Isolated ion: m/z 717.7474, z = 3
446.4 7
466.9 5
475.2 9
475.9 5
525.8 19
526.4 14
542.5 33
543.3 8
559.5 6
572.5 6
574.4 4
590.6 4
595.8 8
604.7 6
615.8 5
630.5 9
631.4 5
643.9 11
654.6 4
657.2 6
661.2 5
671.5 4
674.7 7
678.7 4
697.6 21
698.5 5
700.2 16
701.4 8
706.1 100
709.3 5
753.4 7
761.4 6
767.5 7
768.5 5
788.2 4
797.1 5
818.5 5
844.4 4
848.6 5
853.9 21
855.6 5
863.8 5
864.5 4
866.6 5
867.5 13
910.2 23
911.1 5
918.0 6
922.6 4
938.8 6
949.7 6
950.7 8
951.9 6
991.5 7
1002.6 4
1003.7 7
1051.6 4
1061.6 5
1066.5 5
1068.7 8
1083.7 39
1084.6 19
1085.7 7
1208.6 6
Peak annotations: 446.4 is y4, 559.5 is y5 +L, 630.5 is y6 +A, 1083.7 is y10, 542.5 is y10^2, 767.5 is b8, 866.6 is b9 +V, 1068.7 is b11 +TT, 853.9 is b17^2, 910.2 is b18^2 +L, 848.6 is b9-H2O, 475.2 is b10-H2O^2, 631.4 is y6 13C, 1084.6 is y10 13C
Assignment: IPVSGSIIVTTPQDIALLDAK
Match confidence: favoured, 80%
Also possible: IPVSGSIIVTTPQDIALIDAK [outside chance, 10%]
Leucine and isoleucine cannot be told apart here.

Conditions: Species listed for the study: Bathymodiolus thermophilus and Bathymodiolus azoricus. Experimental condition: material: gill tissue. Proteins were digested with trypsin. The fragment scans are low resolution (about ±0.5 m/z).